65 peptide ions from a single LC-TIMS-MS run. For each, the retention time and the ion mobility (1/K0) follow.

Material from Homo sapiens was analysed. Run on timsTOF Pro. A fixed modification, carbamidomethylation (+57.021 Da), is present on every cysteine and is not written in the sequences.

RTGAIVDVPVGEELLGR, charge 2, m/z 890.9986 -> 1/K0 1.114, RT 68.4 min
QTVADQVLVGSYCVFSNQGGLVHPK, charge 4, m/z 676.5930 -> 1/K0 0.930, RT 78.6 min
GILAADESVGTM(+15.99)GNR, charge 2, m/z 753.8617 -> 1/K0 0.992, RT 40.6 min
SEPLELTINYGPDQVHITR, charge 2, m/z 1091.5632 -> 1/K0 1.226, RT 68.7 min
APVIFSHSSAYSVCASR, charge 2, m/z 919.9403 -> 1/K0 1.118, RT 45.3 min
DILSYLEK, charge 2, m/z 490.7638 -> 1/K0 0.850, RT 68.2 min
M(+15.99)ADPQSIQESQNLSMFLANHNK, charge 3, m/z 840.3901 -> 1/K0 1.044, RT 61.5 min
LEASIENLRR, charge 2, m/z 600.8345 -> 1/K0 0.953, RT 35.5 min
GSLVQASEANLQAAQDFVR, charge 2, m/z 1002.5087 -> 1/K0 1.161, RT 74.8 min
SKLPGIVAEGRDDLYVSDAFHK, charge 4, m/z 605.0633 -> 1/K0 0.885, RT 57.6 min
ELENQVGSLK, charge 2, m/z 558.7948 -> 1/K0 0.888, RT 34.8 min
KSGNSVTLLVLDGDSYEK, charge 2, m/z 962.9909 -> 1/K0 1.109, RT 59.1 min
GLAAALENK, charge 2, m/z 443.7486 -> 1/K0 0.795, RT 33.5 min
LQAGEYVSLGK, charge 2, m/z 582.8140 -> 1/K0 0.913, RT 45.2 min
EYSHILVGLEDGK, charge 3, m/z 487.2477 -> 1/K0 0.778, RT 51.3 min
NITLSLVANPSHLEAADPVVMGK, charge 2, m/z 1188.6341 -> 1/K0 1.324, RT 78.3 min
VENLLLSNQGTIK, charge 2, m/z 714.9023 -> 1/K0 1.006, RT 53.9 min
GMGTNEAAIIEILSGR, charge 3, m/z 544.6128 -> 1/K0 0.839, RT 88.6 min
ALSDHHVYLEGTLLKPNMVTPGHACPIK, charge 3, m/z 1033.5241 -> 1/K0 1.121, RT 57.0 min
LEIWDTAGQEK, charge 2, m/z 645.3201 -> 1/K0 0.935, RT 51.1 min
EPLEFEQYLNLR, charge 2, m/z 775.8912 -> 1/K0 1.051, RT 82.0 min
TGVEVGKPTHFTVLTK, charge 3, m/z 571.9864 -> 1/K0 0.877, RT 41.6 min
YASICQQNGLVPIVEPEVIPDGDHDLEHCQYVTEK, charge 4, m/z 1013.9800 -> 1/K0 1.113, RT 76.2 min
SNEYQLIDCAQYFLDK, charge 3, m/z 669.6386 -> 1/K0 0.896, RT 85.6 min
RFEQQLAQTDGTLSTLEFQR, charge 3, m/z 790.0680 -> 1/K0 1.036, RT 64.0 min
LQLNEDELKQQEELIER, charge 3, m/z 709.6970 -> 1/K0 0.904, RT 62.2 min
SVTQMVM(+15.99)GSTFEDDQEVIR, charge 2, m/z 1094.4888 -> 1/K0 1.211, RT 63.1 min
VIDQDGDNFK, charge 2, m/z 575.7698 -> 1/K0 0.888, RT 28.5 min
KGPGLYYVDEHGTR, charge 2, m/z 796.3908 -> 1/K0 1.027, RT 30.2 min
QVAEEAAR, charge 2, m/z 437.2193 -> 1/K0 0.796, RT 4.7 min
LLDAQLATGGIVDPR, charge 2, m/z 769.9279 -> 1/K0 1.061, RT 66.0 min
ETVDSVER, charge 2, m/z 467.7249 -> 1/K0 0.800, RT 18.8 min
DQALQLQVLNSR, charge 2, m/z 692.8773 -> 1/K0 1.001, RT 59.4 min
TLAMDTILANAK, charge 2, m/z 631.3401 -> 1/K0 0.947, RT 64.0 min
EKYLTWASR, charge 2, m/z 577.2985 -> 1/K0 0.911, RT 37.0 min
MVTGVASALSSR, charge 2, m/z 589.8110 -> 1/K0 0.912, RT 43.5 min
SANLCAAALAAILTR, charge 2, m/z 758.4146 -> 1/K0 1.112, RT 88.4 min
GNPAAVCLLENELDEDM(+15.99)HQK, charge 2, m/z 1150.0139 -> 1/K0 1.311, RT 67.4 min
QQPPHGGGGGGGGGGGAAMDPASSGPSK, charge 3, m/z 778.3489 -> 1/K0 0.884, RT 24.7 min
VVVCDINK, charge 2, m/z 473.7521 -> 1/K0 0.807, RT 27.6 min
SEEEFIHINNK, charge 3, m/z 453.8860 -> 1/K0 0.795, RT 37.3 min
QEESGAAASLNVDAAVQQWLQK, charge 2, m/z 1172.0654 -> 1/K0 1.293, RT 75.1 min
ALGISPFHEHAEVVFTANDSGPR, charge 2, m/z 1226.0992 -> 1/K0 1.285, RT 59.2 min
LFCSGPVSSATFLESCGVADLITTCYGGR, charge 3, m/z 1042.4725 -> 1/K0 1.066, RT 99.4 min
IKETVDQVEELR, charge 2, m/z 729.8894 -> 1/K0 1.015, RT 39.4 min
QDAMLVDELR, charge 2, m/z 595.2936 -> 1/K0 0.920, RT 55.9 min
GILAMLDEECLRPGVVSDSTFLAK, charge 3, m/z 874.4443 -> 1/K0 1.004, RT 90.6 min
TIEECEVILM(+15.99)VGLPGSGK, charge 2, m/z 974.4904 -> 1/K0 1.141, RT 77.0 min
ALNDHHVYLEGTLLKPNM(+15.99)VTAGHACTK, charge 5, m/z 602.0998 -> 1/K0 0.915, RT 45.1 min
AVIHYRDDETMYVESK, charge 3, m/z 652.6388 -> 1/K0 0.897, RT 37.6 min
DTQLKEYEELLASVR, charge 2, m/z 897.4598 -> 1/K0 1.147, RT 79.5 min
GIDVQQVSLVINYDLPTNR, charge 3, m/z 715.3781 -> 1/K0 0.962, RT 86.0 min
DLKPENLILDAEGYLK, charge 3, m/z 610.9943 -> 1/K0 0.904, RT 92.0 min
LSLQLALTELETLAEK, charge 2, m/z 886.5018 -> 1/K0 1.127, RT 107.0 min
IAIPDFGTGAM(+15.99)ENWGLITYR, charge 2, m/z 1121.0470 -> 1/K0 1.210, RT 93.4 min
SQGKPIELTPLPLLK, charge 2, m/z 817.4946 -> 1/K0 1.063, RT 70.0 min
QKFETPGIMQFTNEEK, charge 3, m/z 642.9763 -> 1/K0 0.836, RT 56.5 min
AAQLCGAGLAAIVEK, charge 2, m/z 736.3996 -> 1/K0 1.035, RT 62.4 min
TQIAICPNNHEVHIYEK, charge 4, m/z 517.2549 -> 1/K0 0.839, RT 42.3 min
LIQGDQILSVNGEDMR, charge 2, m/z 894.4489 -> 1/K0 1.097, RT 62.3 min
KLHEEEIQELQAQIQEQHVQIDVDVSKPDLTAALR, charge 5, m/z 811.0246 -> 1/K0 0.995, RT 76.9 min
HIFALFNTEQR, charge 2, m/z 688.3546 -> 1/K0 0.996, RT 55.7 min
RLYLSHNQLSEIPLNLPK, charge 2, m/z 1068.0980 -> 1/K0 1.222, RT 64.4 min
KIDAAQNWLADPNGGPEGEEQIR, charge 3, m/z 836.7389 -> 1/K0 0.925, RT 57.0 min
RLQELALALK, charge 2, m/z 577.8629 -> 1/K0 0.972, RT 49.6 min